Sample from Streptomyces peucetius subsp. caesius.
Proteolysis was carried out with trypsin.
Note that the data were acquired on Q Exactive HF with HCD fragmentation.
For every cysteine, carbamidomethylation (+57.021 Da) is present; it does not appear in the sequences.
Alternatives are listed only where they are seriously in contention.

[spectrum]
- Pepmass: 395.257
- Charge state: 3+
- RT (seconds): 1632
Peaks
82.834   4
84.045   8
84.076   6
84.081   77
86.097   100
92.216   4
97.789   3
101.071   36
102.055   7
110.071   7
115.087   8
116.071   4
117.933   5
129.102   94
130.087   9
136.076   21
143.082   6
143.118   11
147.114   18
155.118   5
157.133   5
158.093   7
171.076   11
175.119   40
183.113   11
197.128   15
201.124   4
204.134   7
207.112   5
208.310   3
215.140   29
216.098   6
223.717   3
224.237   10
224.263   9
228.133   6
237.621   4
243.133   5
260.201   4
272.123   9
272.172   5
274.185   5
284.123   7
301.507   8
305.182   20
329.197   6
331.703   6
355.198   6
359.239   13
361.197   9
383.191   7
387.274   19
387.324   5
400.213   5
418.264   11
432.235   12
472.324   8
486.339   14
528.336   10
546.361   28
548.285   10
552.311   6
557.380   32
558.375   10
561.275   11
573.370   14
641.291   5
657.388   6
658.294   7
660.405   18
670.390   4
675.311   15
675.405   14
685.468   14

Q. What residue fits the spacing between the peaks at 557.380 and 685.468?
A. Here the gap is 128.088, a match for lysine (K) with its residue mass of 128.095.

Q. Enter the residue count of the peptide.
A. 11 residues long.

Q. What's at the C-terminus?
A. Residue: arginine (R).

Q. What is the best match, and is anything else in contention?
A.
  KGDVVKAVIVR (confidence 99%)

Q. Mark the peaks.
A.
* 84.081 = imm. K-NH3
* 86.097 = imm. L/I
* 158.093 = y(1)-NH3
* 175.119 = y(1)
* 272.123 = int GDV
* 274.185 = y(2)
* 284.123 = b(3)-NH3
* 383.191 = b(4)-NH3
* 387.274 = y(3)
* 400.213 = b(4)
* 486.339 = y(4)
* 528.336 = y(10) 2+
* 557.380 = y(5)
* 685.468 = y(6)

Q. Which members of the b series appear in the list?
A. b4.

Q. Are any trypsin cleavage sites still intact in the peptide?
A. 2, after K1 and K6.